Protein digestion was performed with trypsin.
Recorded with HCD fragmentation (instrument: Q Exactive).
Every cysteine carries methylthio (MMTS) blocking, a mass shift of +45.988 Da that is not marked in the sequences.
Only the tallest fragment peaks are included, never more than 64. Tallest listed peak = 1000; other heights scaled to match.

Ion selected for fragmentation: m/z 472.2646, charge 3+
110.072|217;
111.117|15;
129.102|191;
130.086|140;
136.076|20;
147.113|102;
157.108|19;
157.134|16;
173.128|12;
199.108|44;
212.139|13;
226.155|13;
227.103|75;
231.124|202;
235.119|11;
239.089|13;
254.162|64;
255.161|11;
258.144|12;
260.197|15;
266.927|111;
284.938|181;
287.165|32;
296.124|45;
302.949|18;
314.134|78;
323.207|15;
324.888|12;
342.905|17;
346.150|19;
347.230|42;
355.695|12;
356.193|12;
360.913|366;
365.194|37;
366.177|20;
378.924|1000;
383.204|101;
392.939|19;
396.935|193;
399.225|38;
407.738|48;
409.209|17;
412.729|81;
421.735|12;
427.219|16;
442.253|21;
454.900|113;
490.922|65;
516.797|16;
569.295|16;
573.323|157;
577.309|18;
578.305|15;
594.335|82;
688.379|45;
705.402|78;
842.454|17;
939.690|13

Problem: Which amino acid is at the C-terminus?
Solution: Residue: lysine (K).

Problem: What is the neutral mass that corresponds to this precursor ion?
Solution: The calculation (m/z − 1.00728) × 3 returns 1413.772 Da.

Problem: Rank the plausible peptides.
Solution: RPEPPKHPESIK, 99%

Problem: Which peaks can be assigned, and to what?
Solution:
110.072	immonium H
129.102	y1-H2O+
130.086	y1-NH3+
147.113	y1+
254.162	b2+
260.197	y2+
287.165	y5++
296.124	int. PES-H2O
314.134	int. PES
323.207	int. PPK
347.230	y3+
355.695	y6++
365.194	b3-H2O+
366.177	b3-NH3+
383.204	b3+
412.729	b7-H2O++
421.735	b7++
427.219	int. PESI
516.797	y9++
569.295	b10-H2O++
573.323	y5+
577.309	b5+
578.305	b10++
688.379	b6-NH3+
705.402	b6+
842.454	b7+

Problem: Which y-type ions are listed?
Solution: y1, y2, y3, y5, y6 and y9.

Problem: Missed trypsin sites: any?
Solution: 1, after K6.

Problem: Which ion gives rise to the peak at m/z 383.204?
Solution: At m/z 383.204: b3+, corresponding to the first 3 residues (RPE), charge 1+.

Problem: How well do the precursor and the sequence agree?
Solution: Computed m/z 472.2649, giving -0.6 ppm error.